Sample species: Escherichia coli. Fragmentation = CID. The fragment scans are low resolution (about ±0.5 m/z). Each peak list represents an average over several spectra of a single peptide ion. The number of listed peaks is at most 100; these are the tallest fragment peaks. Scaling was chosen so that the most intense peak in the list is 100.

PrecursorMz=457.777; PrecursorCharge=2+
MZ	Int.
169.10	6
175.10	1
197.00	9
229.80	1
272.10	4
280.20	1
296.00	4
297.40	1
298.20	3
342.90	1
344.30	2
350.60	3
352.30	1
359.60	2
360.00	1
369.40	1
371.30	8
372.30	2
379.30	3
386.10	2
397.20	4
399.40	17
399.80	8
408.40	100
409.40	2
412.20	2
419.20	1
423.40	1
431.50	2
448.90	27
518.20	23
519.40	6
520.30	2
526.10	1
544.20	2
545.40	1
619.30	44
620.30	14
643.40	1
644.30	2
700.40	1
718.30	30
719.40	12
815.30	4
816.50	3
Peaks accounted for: y2 +PR (272.10), y3 +V (371.30), y4 +F (518.20), y5 +T (619.30), y6 +V (718.30), y6++ (359.60), y7 +P (815.30), y7++ (408.40), b2 +VP (197.00), b3 +V (296.00), b4 +T (397.20), b5 +F (544.20), y6-H2O++ (350.60), y7-H2O++ (399.40), a2 (169.10), prec-H2O++ (448.90), y3 isotope (372.30), y5 isotope (620.30), y6 isotope (719.40)
Interpretation: VPVTFVPR 99%
Modified residues: none | Monoisotopic mass: 913.5385 Da | Bond coverage: 6 of 7 | Species: Escherichia coli | Order not fixed by the main ion series: P7-R8